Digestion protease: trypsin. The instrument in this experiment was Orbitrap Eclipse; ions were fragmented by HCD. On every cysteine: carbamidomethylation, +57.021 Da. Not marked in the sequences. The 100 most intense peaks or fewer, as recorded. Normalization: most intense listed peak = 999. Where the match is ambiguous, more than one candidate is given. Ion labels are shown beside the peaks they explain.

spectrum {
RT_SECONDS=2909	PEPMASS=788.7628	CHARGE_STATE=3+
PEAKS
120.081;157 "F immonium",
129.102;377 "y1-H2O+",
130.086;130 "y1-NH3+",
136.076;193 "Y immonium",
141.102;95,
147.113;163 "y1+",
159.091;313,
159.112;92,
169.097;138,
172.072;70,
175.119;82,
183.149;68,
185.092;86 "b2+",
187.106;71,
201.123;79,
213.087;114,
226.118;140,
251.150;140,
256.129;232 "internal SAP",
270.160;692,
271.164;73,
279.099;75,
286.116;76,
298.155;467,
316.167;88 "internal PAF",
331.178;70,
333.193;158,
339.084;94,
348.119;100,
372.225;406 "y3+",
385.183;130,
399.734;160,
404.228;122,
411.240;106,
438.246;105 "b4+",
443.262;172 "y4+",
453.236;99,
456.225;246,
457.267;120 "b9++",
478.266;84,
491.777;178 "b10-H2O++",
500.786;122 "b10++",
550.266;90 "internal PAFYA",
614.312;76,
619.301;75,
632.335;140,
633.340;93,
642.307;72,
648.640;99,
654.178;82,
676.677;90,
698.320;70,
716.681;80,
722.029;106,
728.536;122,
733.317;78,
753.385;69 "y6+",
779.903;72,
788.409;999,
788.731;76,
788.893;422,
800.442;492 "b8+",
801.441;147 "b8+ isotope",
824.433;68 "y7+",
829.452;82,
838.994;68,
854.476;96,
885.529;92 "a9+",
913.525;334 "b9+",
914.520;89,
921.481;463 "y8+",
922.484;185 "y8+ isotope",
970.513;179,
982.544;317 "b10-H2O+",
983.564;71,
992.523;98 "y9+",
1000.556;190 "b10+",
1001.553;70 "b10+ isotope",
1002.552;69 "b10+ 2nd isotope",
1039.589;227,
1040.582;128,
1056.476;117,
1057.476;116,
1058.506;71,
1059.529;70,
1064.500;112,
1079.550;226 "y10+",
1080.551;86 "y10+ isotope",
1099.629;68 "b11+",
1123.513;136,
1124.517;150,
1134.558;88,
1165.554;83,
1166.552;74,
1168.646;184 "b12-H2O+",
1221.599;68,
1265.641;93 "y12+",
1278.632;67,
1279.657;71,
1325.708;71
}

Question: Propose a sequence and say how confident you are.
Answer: (+42.01)-AAPRPPPAISVSVSAPAFYAPQK, 99%

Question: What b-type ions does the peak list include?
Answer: b2, b4, b8, b9, b10 and b11.

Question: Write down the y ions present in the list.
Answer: y1, y3, y4, y6, y7, y8, y9, y10 and y12.

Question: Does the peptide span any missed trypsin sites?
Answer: No, none.